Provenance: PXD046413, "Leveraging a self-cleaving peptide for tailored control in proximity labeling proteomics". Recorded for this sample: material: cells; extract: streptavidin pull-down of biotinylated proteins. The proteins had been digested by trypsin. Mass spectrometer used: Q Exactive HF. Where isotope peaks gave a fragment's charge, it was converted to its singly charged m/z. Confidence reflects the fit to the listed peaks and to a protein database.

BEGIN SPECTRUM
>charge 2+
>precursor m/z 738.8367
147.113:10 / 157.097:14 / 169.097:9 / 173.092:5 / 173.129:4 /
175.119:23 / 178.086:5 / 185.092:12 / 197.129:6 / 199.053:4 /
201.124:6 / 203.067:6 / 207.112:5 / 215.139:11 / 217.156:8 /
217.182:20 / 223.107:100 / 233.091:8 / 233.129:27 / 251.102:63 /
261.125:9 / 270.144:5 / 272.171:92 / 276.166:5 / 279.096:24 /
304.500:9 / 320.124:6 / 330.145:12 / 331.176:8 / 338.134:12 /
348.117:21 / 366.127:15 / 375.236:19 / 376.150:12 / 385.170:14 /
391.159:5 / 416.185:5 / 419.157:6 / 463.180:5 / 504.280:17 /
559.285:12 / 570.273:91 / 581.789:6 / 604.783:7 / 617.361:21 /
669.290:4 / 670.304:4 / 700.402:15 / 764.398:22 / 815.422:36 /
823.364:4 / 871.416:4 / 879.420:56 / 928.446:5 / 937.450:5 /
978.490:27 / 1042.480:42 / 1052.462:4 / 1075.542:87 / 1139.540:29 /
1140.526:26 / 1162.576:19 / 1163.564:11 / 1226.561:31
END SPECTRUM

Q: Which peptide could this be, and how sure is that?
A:
  SYSPYDM[Oxidation]LESIR	high

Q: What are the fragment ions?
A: y1 at 175.119, y3 at 375.236, y4 at 504.280, y5 at 617.361, y6 at 764.398, y7 at 879.420, y8 at 1042.480, y9 at 1139.540, y9 2+ at 570.273, y10 at 1226.561, b2 at 251.102, b3 at 338.134, y6-CH4SO at 700.402, y7-CH4SO at 815.422, y8-CH4SO at 978.490, y9-CH4SO at 1075.542, y10-CH4SO at 1162.576, y10-H2O 2+ at 604.783, b2-H2O at 233.091, b3-H2O at 320.124, a2 at 223.107, SP-CO internal at 157.097, SI-CO internal at 173.129, SP internal at 185.092, SI internal at 201.124, PY-CO internal at 233.129, PY internal at 261.125, YD internal at 279.096, PYD internal at 376.150, SPYD internal at 463.180

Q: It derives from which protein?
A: Annexin A2 (ANXA2, P07355), residues 234 to 245 (shared; other genes: 1).

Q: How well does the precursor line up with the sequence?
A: m/z calculated: 738.8374. Resulting error: -0.9 ppm.

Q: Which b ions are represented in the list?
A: b2 and b3.

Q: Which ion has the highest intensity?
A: For m/z 223.107, the assignment is a2: the first 2 residues (SY), charge 1+, minus CO.